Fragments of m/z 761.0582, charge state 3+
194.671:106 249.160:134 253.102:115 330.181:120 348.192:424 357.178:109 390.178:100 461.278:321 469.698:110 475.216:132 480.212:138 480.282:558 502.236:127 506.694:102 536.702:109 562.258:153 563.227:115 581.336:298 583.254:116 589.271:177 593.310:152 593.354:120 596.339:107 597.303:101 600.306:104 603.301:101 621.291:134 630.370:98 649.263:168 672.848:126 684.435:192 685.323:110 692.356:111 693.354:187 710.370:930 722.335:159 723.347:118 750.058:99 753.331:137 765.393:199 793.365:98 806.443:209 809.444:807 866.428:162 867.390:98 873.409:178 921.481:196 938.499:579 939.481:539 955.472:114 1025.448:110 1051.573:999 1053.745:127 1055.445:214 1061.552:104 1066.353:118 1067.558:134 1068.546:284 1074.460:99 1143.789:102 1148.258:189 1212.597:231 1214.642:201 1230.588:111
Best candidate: SIFISYLENYIEVETGYLK (prob. 99%)
Modified residues: none
Elemental formula: C108H161N21O33
Mass error: -1.7 ppm
Share of listed intensity explained: 49%
Backbone bonds with an ion: 9 of 18
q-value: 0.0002
Protein match: Exocyst complex component 5 (EXOC5, O00471)
Protein's organism: Homo sapiens
Order not fixed by the main ion series: S1-F3, S5-N9, G16-K19
Marked peaks:
m/z 330.181: b3-H2O
m/z 348.192: b3
m/z 357.178: int(LEN)
m/z 461.278: b4
m/z 480.282: y4
m/z 581.336: y5
m/z 692.356: y6-H2O
m/z 693.354: b6-H2O
m/z 710.370: y6
m/z 806.443: b7-H2O
m/z 809.444: y7
m/z 938.499: y8
m/z 1051.573: y9
m/z 1067.558: b9
m/z 1212.597: b10-H2O
m/z 1214.642: y10
m/z 1230.588: b10

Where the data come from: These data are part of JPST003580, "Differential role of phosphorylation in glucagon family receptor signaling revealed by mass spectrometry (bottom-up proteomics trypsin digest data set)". Sample source (organism): Homo sapiens. Recorded for this sample: strain: FreeStyle 293-F; material: cells; treatment: vehicle (DMSO); time: 10 min. Cleaved with trypsin.